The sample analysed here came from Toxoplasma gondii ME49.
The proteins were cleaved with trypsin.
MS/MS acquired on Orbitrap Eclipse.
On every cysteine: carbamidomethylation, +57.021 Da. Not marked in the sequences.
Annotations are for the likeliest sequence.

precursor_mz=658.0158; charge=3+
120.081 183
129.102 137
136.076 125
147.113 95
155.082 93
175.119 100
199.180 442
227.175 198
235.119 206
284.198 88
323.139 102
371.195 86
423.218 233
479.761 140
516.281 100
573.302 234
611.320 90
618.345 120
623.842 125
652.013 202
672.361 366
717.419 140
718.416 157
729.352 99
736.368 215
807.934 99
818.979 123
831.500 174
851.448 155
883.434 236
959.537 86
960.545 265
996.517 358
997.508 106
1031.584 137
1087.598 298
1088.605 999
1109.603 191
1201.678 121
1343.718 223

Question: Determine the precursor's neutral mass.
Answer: First m/z − 1.00728, then × 3: 1971.026 Da.

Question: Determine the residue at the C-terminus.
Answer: Lysine, symbol K.

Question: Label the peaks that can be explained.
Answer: 147.113: y1 +K | 516.281: y6 | 573.302: y7 +G | 736.368: y8 +Y | 883.434: y9 +F | 996.517: y10 +L | 1109.603: y11 +L | 623.842: y12^2+ +H | 1343.718: y13 +P | 672.361: y13^2+ | 807.934: y16^2+ +ASL | 851.448: y17^2+ +S | 129.102: y1-H2O | 611.320: b7-H2O | 423.218: b9-H2O^2+ | 479.761: b10-H2O^2+ | 652.013: prec-H2O^3+ | 155.082: internal-GP | 199.180: internal-LL-CO | 227.175: internal-LL | 235.119: internal-PH | 120.081: imm. F | 136.076: imm. Y

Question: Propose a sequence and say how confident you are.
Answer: QAASASLPHLLFYGPTGGGK
Chance of being right: 0.99

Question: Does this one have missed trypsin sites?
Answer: No, none.